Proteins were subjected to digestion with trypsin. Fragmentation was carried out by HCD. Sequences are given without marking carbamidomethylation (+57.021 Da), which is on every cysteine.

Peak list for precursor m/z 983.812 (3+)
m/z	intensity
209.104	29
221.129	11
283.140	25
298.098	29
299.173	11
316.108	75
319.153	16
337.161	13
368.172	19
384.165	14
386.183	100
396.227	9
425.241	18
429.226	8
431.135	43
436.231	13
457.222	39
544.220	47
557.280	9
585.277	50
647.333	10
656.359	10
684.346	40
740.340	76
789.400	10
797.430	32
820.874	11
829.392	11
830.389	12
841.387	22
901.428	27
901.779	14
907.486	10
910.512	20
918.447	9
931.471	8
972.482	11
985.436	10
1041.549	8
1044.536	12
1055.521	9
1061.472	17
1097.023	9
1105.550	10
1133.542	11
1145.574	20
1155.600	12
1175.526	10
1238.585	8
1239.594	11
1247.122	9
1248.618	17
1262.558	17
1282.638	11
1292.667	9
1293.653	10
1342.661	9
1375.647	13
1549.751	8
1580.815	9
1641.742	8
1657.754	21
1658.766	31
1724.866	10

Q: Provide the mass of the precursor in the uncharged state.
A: Evaluating 3 × (m/z − 1.00728) gives 2948.414 Da.

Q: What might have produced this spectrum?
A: TFHAQVIIMNHPGQISNGYTPVLDCH, probability 99%

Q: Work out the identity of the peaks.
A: {"internal HA": 209.104, "a2": 221.129, "internal PGQ": 283.140, "y2-H2O": 298.098, "internal AQV": 299.173, "y2": 316.108, "internal HAQ": 337.161, "b3-H2O": 368.172, "b3": 386.183, "internal PGQI": 396.227, "internal PVLD": 425.241, "a4": 429.226, "y3": 431.135, "internal HAQV": 436.231, "b4": 457.222, "y4": 544.220, "a5": 557.280, "b5": 585.277, "b6": 684.346, "y6": 740.340, "b7": 797.430, "y15-NH3 2+": 820.874, "y15 2+": 829.392, "y7": 841.387, "b8": 910.512, "b9": 1041.549, "y9": 1061.472, "b20-NH3 2+": 1097.023, "b20 2+": 1105.550, "y20 2+": 1133.542, "b21-NH3 2+": 1145.574, "b10": 1155.600, "y10": 1175.526, "y22-NH3 2+": 1238.585, "y22 2+": 1247.122, "y11": 1262.558, "y23 2+": 1282.638, "b11": 1292.667, "y24-NH3 2+": 1342.661, "y12": 1375.647, "y15": 1657.754, "y15 M+1": 1658.766}

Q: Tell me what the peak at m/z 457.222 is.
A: The peak at m/z 457.222 is b4: the first 4 residues (TFHA), charge 1+.

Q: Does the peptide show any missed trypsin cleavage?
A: No.

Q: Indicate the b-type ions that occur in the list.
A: b3, b4, b5, b6, b7, b8, b9, b10, b11 and b20.

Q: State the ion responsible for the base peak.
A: The peak at m/z 386.183 comes from b3, that is, the first 3 residues (TFH), charge 1+.